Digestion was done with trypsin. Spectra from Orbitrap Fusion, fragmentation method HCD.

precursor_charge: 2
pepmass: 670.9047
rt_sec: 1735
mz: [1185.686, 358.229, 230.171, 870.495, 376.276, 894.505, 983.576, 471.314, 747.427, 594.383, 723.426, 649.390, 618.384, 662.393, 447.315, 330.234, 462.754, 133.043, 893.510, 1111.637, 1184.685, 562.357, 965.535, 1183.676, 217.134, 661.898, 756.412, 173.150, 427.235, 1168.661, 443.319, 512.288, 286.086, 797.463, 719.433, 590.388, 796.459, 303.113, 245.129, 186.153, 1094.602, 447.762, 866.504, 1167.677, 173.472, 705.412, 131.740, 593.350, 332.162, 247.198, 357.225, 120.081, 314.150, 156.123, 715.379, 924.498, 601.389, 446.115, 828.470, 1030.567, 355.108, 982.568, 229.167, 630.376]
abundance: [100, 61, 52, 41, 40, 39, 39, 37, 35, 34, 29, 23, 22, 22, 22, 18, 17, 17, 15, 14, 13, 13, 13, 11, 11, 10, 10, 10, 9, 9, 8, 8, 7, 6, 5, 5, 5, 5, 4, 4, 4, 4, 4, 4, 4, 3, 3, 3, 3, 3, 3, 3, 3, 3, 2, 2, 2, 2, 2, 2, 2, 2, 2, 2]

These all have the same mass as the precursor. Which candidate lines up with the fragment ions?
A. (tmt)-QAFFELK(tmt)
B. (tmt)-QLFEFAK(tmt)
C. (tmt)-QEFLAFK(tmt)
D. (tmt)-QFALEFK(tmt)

Final answer: B, (tmt)-QLFEFAK(tmt). Matched b and y ions per candidate: 4 for A, 11 for B, 6 for C and 4 for D.

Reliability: 99%
Peak annotations: 358.229: b1 | 230.171: tag ion | 870.495: y5 | 376.276: y1 | 983.576: y6 | 471.314: b2 | 747.427: b4 | 594.383: y3 | 723.426: y4 | 618.384: b3 | 662.393: prec-17(2+) | 447.315: y2 | 330.234: a1 | 965.535: b6 | 661.898: prec-18(2+) | 427.235: y5-17(2+) | 443.319: a2 | 719.433: a4 | 590.388: a3 | 705.412: y4-18 | 120.081: imm F